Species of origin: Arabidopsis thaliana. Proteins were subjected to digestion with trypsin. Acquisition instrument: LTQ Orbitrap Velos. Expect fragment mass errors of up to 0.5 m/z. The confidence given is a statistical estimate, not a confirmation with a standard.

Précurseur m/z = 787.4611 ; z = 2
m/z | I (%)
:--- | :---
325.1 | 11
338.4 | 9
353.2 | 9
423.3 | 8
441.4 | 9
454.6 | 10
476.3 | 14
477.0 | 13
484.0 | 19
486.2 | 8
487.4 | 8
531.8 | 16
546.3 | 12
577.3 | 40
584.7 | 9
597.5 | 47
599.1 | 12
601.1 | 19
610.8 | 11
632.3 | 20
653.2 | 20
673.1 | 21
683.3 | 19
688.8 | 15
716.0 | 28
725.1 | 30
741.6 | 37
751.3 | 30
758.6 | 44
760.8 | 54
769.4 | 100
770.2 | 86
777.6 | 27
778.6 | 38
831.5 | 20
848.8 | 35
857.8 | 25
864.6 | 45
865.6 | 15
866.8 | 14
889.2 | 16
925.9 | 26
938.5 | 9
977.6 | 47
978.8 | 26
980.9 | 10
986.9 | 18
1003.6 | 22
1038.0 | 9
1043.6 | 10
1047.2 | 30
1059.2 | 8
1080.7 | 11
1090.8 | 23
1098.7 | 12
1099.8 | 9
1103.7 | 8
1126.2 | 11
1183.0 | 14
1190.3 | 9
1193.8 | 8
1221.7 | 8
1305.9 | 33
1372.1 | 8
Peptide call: (+42.01)-LISQIISSLTTSLR [85%]; else something unlisted [15%]
PTMs: acetylation on the N-terminus | Precursor error: -0.7 ppm | Matched intensity: 27% | Bonds covered: 7 of 13 | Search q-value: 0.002
Marked peaks:
338.4 b3-H2O
476.3 y4
577.3 y5
597.5 b5
777.6 y7
778.6 precursor-H2O²⁺
864.6 y8
865.6 y8 13C
977.6 y9
1080.7 b10-H2O
1090.8 y10
1098.7 b10
1099.8 b10 13C
1305.9 y12